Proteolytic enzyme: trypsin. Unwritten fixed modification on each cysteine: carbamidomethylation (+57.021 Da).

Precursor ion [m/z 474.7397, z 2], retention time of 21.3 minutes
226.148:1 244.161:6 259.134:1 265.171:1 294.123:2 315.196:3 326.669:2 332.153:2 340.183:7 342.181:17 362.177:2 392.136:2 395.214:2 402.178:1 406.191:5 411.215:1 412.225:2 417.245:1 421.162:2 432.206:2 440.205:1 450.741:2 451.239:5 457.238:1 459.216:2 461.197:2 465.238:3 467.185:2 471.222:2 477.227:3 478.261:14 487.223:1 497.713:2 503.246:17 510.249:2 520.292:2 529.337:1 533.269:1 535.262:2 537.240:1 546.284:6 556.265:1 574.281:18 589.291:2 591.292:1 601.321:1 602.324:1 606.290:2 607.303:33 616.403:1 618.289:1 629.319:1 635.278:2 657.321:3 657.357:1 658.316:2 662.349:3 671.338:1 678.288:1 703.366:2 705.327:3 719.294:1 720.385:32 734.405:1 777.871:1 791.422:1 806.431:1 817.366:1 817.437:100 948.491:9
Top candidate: MPIEYAPK (confidence 0.98)
Mods: none; Intensity explained: 73%; Backbone bonds with an ion: 6 of 7; Neutral mass: 947.465 Da
Fragment assignments: 244.161 is y2, 315.196 is y3, 478.261 is y4, 607.303 is y5, 720.385 is y6, 817.437 is y7, 342.181 is b3, 471.222 is b4, 705.327 is b6, 589.291 is y5-H2O, 703.366 is y6-NH3, 340.183 is int(PIE), 406.191 is int(IEY), 461.197 is int(EYAP), 477.227 is int(IEYA), 503.246 is int(PIEY), 574.281 is int(PIEYA), 671.338 is int(PIEYAP)